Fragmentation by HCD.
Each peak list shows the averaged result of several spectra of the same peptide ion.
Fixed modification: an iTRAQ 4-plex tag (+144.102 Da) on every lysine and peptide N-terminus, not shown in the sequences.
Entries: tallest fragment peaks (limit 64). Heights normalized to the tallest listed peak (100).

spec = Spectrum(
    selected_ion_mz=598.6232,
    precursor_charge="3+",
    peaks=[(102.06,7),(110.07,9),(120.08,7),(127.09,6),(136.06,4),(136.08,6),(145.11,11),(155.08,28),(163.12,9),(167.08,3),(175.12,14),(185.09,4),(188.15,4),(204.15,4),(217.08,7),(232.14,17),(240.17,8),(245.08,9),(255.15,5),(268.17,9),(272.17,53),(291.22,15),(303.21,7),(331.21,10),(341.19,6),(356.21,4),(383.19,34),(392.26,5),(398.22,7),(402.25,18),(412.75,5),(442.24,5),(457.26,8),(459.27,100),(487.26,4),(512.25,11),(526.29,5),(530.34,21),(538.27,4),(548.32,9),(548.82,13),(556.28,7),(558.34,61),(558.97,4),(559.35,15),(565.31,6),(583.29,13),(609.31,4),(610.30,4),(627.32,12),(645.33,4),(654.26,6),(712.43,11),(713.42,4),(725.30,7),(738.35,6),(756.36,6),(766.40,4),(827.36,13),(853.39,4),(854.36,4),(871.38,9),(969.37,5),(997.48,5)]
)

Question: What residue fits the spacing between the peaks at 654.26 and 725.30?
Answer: The separation is 71.04, consistent with alanine (A) at residue mass 71.04.

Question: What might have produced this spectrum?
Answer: SVAGVPGLDEANTS(+79.97)PR (98%)

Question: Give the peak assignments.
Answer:
ion	m/z
y_1 +R	175.12
y_2 +P	272.17
y_5 +NTS(+79.97)	654.26
y_6 +A	725.30
y_8 +DE	969.37
b_1 +S	232.14
b_2 +V	331.21
b_3 +A	402.25
b_4 +G	459.27
b_5 +V	558.34
y_2-NH3	255.15
y_3-H3PO4	341.19
y_4-H3PO4	442.24
y_5-H3PO4	556.28
y_6-H3PO4	627.32
y_7-H3PO4	756.36
y_8-H3PO4	871.38
a_1	204.15
a_2	303.21
a_5	530.34
int(PG-CO)	127.09
int(PG)	155.08
int(DE-CO)	217.08
int(DE)	245.08
int(PGL)	268.17
int(PGLD)	383.19
imm(E)	102.06
cleaved tag	145.11
b_5 M+1	559.35